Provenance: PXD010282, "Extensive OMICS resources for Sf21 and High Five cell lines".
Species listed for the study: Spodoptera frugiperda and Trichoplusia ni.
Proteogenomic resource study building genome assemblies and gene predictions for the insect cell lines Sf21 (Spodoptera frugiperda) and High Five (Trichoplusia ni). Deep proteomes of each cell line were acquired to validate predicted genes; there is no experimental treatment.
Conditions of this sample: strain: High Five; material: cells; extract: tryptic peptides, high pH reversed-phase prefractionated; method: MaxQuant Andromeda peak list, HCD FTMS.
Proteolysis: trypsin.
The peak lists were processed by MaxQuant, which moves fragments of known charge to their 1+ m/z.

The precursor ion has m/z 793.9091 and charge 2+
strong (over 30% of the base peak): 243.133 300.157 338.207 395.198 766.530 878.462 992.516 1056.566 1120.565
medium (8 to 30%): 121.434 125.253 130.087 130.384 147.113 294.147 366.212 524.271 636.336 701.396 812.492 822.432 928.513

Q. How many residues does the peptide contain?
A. Number of residues: 14.

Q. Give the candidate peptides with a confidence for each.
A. [Gln->pyro-Glu]-QILEGANLEQITM[Oxidation]K
Probability: 99%
Could also be: n/a

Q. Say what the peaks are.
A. 130.087 y1-NH3+, 147.113 y1+, 243.133 LE internal, 294.147 y2+, 300.157 LEG internal, 338.207 b3+, 395.198 y3+, 524.271 b5+, 636.336 y5+, 822.432 b8+, 878.462 y7+, 928.513 y8-CH4SO+, 992.516 y8+, 1056.566 y10-CH4SO+, 1120.565 y10+

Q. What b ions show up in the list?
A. b3, b5 and b8.

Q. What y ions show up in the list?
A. y1, y2, y3, y5, y7, y8 and y10.

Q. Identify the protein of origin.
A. Protein DEK (LOC118277058, A0A9R0DFS1, Spodoptera frugiperda), residues 602 to 615 (other genes whose proteins hold it: 2).